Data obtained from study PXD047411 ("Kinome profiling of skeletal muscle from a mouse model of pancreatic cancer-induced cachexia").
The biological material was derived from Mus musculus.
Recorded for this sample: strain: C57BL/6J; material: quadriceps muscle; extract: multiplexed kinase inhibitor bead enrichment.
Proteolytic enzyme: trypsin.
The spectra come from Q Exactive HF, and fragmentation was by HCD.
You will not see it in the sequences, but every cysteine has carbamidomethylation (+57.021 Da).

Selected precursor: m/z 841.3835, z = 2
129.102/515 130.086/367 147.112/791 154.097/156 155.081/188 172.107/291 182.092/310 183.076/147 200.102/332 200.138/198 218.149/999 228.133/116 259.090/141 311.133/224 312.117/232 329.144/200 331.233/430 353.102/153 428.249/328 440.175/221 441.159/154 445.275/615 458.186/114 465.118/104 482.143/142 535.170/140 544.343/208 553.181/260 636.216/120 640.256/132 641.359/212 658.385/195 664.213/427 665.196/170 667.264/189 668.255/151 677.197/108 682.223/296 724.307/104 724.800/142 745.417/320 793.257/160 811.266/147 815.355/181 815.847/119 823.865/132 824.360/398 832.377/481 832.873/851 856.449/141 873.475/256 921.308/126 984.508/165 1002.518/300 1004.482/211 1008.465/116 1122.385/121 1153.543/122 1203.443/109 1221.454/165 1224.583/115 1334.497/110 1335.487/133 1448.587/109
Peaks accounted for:
147.112 y1
218.149 y2
331.233 y3
445.275 y4
544.343 y5
658.385 y6
745.417 y7
873.475 y8
1002.518 y9
1153.543 y10
1224.583 y11
200.102 b2
329.144 b3
458.186 b4
129.102 y1-18
130.086 y1-17
200.138 y2-18
428.249 y4-17
641.359 y6-17
856.449 y8-17
984.508 y9-18
182.092 b2-18
183.076 b2-17
311.133 b3-18
312.117 b3-17
440.175 b4-18
441.159 b4-17
1334.497 b12-17
172.107 a2
832.377 precursor-18(2+)
832.873 precursor-17(2+)
228.133 int NL
259.090 int EE
Suggested sequence: QAEEAEEQSNVNLAK + a sodium ion in place of a proton (+21.982 Da) (site open)
Conf.: probable, 90%
Close rivals: nothing close